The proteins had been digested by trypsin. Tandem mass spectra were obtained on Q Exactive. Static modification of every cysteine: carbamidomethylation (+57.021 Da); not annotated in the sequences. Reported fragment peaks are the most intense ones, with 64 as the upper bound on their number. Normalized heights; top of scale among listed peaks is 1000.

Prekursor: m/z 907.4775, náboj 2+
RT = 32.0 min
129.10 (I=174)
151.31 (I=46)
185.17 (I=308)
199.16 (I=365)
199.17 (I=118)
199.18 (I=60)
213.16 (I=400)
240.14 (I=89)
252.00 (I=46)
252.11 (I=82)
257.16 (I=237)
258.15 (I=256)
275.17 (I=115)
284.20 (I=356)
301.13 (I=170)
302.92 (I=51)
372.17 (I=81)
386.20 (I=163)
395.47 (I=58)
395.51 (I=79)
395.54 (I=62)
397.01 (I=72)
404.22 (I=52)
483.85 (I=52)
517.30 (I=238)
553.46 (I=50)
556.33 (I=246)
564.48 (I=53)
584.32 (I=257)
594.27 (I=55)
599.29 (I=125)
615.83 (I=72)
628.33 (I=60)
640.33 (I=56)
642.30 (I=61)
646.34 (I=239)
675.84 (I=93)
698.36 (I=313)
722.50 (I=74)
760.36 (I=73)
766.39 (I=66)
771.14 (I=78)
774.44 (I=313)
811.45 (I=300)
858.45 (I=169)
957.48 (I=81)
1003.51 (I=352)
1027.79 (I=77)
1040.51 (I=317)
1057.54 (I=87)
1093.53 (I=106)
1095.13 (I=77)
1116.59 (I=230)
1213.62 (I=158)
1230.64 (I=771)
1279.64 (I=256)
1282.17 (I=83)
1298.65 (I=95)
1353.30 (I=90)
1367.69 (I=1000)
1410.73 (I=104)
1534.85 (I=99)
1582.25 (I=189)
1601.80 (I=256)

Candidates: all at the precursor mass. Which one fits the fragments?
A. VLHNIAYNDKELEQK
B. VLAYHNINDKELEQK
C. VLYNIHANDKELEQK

B, i.e. VLAYHNINDKELEQK. b and y ions that find a matching peak: 12 for A, 18 for B and 11 for C.

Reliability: near certain
Fragment assignments: 129.10 y1-H2O+, 185.17 a2+, 213.16 b2+, 252.11 HN internal, 257.16 y2-H2O+, 258.15 y2-NH3+, 275.17 y2+, 284.20 b3+, 301.13 YH internal, 372.17 AYH internal, 386.20 y3-H2O+, 404.22 y3+, 517.30 y4+, 556.33 a5+, 584.32 b5+, 615.83 y10++, 628.33 y5-H2O+, 640.33 b11-H2O++, 646.34 y5+, 675.84 y11-NH3++, 698.36 b6+, 774.44 y6+, 811.45 b7+, 1003.51 y8+, 1040.51 b9+, 1116.59 y9+, 1213.62 y10-NH3+, 1230.64 y10+, 1279.64 b11-H2O+, 1367.69 y11+, 1410.73 b12+, 1601.80 y13+